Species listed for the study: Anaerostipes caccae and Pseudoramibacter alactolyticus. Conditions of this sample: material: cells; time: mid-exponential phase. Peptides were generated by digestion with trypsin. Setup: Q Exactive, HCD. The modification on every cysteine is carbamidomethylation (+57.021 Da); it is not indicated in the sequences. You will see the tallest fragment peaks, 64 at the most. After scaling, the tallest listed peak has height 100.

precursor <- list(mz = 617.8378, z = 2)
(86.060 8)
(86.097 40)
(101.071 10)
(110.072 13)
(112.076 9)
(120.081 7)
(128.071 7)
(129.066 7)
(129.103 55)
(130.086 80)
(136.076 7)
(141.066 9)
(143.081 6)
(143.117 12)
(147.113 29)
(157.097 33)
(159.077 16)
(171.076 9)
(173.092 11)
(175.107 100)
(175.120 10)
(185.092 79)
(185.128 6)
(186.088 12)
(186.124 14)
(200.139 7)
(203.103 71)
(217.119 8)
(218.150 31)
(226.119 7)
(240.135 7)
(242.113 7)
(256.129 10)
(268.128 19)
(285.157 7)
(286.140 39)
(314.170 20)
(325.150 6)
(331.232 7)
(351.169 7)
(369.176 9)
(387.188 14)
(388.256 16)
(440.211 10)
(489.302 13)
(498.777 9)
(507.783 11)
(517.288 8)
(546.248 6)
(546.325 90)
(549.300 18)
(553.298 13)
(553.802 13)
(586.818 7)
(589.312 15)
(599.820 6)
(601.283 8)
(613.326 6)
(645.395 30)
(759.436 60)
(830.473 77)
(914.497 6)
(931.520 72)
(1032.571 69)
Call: TTTTANVGTGLAK (near certain)
Calculated mass: 1233.6565 Da
Intensity explained: 76%
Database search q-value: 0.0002
Protein's organism: Anaerostipes caccae
Neutral mass: 1233.661 Da
Residues the ladder does not order: none
Ion assignments: 175.107 a2; 546.325 y6; 130.086 y1-NH3; 185.092 b2-H2O; 830.473 y9; 931.520 y10; 203.103 b2; 1032.571 y11; 759.436 y8; 129.103 y1-H2O; 86.097 Imm-L/I; 286.140 b3-H2O; 157.097 int VG; 218.150 y2; 645.395 y7; 147.113 y1; 159.077 int GT; 388.256 y4; 387.188 b4-H2O; 489.302 y5; 186.088 int AN; 507.783 y11-H2O^2; 173.092 int TA; 141.066 int GT-H2O; 285.157 int ANV; 331.232 y3; 200.139 y2-H2O; 914.497 y10-NH3; 185.128 int LA